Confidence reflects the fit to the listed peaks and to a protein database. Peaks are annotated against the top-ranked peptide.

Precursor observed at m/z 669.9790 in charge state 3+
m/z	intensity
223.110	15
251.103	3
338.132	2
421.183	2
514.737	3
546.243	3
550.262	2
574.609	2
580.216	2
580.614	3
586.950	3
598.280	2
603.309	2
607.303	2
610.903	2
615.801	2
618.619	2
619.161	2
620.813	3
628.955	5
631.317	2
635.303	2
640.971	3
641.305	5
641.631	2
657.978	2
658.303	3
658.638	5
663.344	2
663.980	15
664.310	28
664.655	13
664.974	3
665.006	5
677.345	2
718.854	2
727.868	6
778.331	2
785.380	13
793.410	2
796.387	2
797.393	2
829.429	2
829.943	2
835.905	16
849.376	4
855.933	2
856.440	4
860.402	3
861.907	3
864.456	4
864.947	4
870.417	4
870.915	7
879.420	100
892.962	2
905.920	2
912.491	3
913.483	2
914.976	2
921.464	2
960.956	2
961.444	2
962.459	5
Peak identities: 778.331 -> y6; 849.376 -> y7 +A; 962.459 -> y8 +I; 550.262 -> y9++ +H; 663.344 -> y11++ +IL; 727.868 -> y12++ +E; 785.380 -> y13++ +D; 835.905 -> y14++ +T; 879.420 -> y15++ +S; 960.956 -> y16++ +Y; 640.971 -> y16+++; 251.103 -> b2 +SY; 338.132 -> b3 +S; 615.801 -> b11++; 718.854 -> y12-H2O++; 870.417 -> y15-H2O++; 870.915 -> y15-NH3++; 514.737 -> b9-H2O++; 223.110 -> a2; 663.980 -> p-H2O+++; 664.310 -> p-NH3+++; 641.305 -> y16+++ iso1
Peptide candidates:
* SYSTDEILHIANEQEMK, probability 99%
Modified residues: none
Calculated monoisotopic mass: 2006.9255 Da
Error: -5.1 ppm
Matched intensity: 67%
Precursor neutral mass: 2006.915 Da
Residues the ladder does not order: N12-K17

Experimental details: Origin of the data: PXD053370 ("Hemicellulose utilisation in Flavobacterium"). Sample organism: Flavobacterium sp. F52. Conditions of this sample: strain: DSM2064 (UW101); material: whole cells; medium: minimal A medium with xyloglucan. Proteolysis was carried out with trypsin. For these measurements the instrument was Orbitrap Fusion.